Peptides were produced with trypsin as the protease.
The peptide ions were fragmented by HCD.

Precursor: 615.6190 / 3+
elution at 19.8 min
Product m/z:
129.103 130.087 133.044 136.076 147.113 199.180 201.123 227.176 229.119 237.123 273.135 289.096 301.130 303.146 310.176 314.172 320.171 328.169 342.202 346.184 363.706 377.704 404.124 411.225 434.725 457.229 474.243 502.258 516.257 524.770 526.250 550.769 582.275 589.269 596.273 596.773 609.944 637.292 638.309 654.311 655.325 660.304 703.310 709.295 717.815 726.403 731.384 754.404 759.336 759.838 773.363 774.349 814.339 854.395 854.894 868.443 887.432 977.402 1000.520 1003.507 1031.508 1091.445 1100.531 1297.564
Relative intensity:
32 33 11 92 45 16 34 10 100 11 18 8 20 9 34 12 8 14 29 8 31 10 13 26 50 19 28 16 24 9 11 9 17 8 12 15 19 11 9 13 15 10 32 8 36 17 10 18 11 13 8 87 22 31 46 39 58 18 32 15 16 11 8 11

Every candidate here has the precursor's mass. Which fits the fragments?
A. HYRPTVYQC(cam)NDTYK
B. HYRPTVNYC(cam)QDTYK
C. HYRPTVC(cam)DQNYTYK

Answer: B

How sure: secure, 99%
Annotation: 129.103 is y1-H2O+ | 130.087 is y1-NH3+ | 133.044 is immonium C(cam) | 136.076 is immonium Y | 147.113 is y1+ | 201.123 is int TV | 229.119 is b3++ | 273.135 is a2+ | 289.096 is int C(cam)Q | 301.130 is b2+ | 310.176 is y2+ | 320.171 is int YR | 328.169 is b5++ | 377.704 is b6++ | 404.124 is int C(cam)QD | 411.225 is y3+ | 434.725 is b7++ | 457.229 is b3+ | 516.257 is b8++ | 526.250 is y4+ | 596.273 is b9++ | 596.773 is b9++ 13C | 609.944 is prec-NH3+++ | 638.309 is b5-NH3+ | 654.311 is y5+ | 655.325 is b5+ | 660.304 is b10++ | 709.295 is b11-NH3++ | 717.815 is b11++ | 726.403 is a6+ | 754.404 is b6+ | 759.336 is b12-H2O++ | 759.838 is b12-H2O++ 13C | 814.339 is y6+ | 854.395 is y13++ | 854.894 is y13++ 13C | 868.443 is b7+ | 977.402 is y7+ | 1003.507 is a8+ | 1031.508 is b8+ | 1091.445 is y8+
Likely interfering peptide: VEIIANDQGNR, 2+, precursor 614.82. Ions: 342.202 is b3+ | 346.184 is y3+ | 474.243 is y4+ | 589.269 is y5+ | 703.310 is y6+ | 774.349 is y7+ | 887.432 is y8+ | 1000.520 is y9+